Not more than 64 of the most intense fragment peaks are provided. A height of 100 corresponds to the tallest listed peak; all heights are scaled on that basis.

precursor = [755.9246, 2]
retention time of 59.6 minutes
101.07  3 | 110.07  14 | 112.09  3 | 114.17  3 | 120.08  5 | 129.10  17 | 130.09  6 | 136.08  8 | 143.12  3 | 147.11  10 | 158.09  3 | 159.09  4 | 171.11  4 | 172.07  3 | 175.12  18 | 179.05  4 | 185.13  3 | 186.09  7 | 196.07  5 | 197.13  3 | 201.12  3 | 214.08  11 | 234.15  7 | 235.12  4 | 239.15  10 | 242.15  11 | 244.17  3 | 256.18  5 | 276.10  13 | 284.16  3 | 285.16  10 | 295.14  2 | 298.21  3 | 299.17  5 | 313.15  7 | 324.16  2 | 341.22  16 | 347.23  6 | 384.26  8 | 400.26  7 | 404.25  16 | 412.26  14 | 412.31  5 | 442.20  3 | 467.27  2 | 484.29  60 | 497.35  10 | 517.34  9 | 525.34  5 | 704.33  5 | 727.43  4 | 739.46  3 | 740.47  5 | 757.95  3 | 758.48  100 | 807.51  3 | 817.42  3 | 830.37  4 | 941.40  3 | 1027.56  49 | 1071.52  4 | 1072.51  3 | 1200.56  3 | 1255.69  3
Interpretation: VRLDPIITGGGQER [0.90]
Modified residues: none | Calculated mass: 1509.8263 Da | Precursor mass error: +5.5 ppm | Explained intensity: 29% | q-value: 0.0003 | Species: Candida albicans | Observed mass: 1509.835 Da
Peak labels:
- 101.07: immonium Q
- 112.09: immonium R-NH3
- 158.09: y1-NH3
- 172.07: internal GGG
- 175.12: y1
- 239.15: b2-NH3
- 256.18: b2
- 467.27: b4-NH3
- 484.29: b4
- 704.33: y7
- 807.51: b7
- 817.42: y8
- 1027.56: y10
- 1255.69: y12

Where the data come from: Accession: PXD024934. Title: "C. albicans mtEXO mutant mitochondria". Biological source: Candida albicans. The sample: material: isolated mitochondria; extract: FASP trypsin digest. The sample was digested using trypsin. Spectra from LTQ Orbitrap Elite, fragmentation method HCD.